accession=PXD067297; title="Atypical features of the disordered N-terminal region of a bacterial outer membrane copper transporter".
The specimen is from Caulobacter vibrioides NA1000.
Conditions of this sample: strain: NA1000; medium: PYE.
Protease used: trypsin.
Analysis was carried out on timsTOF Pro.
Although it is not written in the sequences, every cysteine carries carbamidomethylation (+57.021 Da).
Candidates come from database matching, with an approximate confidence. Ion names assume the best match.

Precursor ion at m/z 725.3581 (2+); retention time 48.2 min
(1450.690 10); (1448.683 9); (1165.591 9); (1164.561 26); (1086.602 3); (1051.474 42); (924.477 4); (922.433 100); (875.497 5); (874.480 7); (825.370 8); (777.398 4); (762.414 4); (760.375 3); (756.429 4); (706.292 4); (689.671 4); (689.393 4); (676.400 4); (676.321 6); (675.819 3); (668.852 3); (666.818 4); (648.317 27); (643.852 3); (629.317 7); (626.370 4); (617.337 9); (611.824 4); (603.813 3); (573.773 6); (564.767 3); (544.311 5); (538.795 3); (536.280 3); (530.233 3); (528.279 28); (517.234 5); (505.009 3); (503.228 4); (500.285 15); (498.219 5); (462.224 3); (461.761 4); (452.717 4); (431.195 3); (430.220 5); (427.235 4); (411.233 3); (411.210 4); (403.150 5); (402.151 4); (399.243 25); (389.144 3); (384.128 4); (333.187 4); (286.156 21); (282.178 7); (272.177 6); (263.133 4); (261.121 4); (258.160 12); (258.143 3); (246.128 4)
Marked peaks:
825.370 → y7
922.433 → y8
1051.474 → y9
1164.561 → y10
675.819 → y11 2+
286.156 → b2
399.243 → b3
528.279 → b4
452.717 → y8-H2O 2+
517.234 → y9-H2O 2+
573.773 → y10-H2O 2+
666.818 → y11-H2O 2+
258.160 → a2
500.285 → a4
Sequence: VWLEPFEEAMAK
Estimated probability: 0.90
Other contenders: none found
PTMs: none | Bonds covered: 5 of 11 | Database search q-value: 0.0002 | Observed mass: 1448.702 Da | Order taken from the database: F6-K12